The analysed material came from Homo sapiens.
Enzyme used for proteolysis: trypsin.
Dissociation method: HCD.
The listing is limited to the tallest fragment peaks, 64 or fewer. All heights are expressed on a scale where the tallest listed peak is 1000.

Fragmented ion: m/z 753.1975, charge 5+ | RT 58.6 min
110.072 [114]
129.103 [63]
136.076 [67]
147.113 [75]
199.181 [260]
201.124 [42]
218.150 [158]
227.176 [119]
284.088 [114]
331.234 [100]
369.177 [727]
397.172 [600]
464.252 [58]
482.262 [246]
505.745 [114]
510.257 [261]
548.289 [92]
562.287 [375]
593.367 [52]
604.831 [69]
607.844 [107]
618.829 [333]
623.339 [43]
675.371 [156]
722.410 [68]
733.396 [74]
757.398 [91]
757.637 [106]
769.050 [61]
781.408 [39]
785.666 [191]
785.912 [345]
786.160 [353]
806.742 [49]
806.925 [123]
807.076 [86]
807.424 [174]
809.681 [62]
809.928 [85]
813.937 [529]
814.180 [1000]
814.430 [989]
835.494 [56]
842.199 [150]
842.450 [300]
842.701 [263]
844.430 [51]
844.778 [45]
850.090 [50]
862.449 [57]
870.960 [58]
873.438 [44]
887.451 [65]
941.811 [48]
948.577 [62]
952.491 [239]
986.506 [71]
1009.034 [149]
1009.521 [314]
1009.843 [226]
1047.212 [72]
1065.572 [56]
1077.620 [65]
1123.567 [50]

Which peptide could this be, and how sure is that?
[Gln->pyro-Glu]-QGDLIIINSSRWEHLIYQFGGHHELIEYVIAK - high

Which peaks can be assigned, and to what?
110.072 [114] imm H
129.103 [63] y1-H2O
136.076 [67] imm Y
147.113 [75] y1
199.181 [260] n/a
201.124 [42] y2-NH3
218.150 [158] y2
227.176 [119] n/a
284.088 [114] b3
331.234 [100] y3
369.177 [727] a4
397.172 [600] b4
464.252 [58] n/a
482.262 [246] a5
505.745 [114] n/a
510.257 [261] b5
548.289 [92] n/a
562.287 [375] n/a
593.367 [52] y5
604.831 [69] n/a
607.844 [107] y10++
618.829 [333] n/a
623.339 [43] b6
675.371 [156] n/a
722.410 [68] y6
733.396 [74] y13++
757.398 [91] n/a
757.637 [106] n/a
769.050 [61] n/a
781.408 [39] n/a
785.666 [191] n/a
785.912 [345] n/a
786.160 [353] n/a
806.742 [49] n/a
806.925 [123] y14++
807.076 [86] n/a
807.424 [174] y14++ isotope
809.681 [62] n/a
809.928 [85] n/a
813.937 [529] n/a
814.180 [1000] n/a
814.430 [989] n/a
835.494 [56] y7
842.199 [150] n/a
842.450 [300] n/a
842.701 [263] n/a
844.430 [51] n/a
844.778 [45] n/a
850.090 [50] b22+++
862.449 [57] y15-NH3++
870.960 [58] y15++
873.438 [44] n/a
887.451 [65] n/a
941.811 [48] n/a
948.577 [62] y8
952.491 [239] y16++
986.506 [71] n/a
1009.034 [149] y17++
1009.521 [314] y25+++
1009.843 [226] n/a
1047.212 [72] y26+++
1065.572 [56] y18++
1077.620 [65] y9
1123.567 [50] n/a

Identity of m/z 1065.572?
Peak m/z 1065.572 -> y18++: the last 18 residues (LIYQFGGHHELIEYVIAK), charge 2+.